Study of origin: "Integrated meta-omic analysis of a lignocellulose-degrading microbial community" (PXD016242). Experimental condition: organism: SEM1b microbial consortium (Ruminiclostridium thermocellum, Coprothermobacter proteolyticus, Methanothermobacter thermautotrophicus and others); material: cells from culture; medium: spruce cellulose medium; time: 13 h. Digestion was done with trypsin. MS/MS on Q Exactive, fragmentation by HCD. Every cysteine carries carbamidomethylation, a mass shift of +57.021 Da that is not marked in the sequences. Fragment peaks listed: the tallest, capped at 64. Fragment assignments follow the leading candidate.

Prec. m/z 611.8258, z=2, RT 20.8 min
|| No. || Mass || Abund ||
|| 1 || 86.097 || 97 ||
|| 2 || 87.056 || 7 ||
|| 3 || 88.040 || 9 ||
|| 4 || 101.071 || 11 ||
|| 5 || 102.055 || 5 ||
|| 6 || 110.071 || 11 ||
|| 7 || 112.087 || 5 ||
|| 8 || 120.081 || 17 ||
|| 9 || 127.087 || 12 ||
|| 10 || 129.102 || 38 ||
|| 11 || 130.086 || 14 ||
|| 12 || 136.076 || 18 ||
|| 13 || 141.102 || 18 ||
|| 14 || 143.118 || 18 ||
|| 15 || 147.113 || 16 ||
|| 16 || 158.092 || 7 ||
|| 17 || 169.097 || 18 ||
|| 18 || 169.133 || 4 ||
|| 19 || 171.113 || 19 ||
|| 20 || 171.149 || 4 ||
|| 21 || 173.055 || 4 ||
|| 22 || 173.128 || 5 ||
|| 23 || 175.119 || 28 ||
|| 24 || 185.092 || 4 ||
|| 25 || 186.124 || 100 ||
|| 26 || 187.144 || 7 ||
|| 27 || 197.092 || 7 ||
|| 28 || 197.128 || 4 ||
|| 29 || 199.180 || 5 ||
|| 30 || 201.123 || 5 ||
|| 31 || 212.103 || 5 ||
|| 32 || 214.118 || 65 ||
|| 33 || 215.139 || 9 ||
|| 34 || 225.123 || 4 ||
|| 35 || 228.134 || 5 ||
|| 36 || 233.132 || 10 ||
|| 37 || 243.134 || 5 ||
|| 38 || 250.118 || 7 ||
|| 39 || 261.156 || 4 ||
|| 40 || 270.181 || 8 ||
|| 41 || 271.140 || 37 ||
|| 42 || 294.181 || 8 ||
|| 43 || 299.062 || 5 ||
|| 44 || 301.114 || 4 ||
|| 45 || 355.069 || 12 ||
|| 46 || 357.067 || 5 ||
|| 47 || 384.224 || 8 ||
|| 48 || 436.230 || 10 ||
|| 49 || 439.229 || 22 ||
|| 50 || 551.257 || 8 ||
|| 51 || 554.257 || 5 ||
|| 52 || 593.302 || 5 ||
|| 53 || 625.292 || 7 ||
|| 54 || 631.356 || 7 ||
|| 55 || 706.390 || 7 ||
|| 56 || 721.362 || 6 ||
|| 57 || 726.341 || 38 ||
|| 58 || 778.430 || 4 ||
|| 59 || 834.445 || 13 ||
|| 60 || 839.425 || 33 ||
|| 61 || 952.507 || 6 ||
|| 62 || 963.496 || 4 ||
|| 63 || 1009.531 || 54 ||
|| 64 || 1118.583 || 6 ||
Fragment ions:
mz,ion
175.119,y1 +R
439.229,y3 +TY
554.257,y4 +D
625.292,y5 +A
726.341,y6 +T
839.425,y7 +I
952.507,y8 +L
1009.531,y9 +G
214.118,b2 +NV
271.140,b3 +G
384.224,b4 +L
158.092,y1-NH3
197.092,b2-NH3
87.056,a1
186.124,a2
143.118,internal-GL-CO
171.113,internal-GL
187.144,internal-IT-CO
197.128,internal-IT-H2O
215.139,internal-IT
270.181,internal-VGL
86.097,immonium L/I
88.040,immonium D
112.087,immonium R-NH3
136.076,immonium Y
Proposed peptides:
- NVGLITADTYR | 99%
Elemental formula: C53H87N15O18; Precursor error: +1.4 ppm; Explained intensity: 65%; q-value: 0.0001; Source protein: Flagellar biosynthesis protein FlhF (Cthe_0486, A3DCP5); Protein's organism: Acetivibrio thermocellus; Precursor neutral mass: 1221.637 Da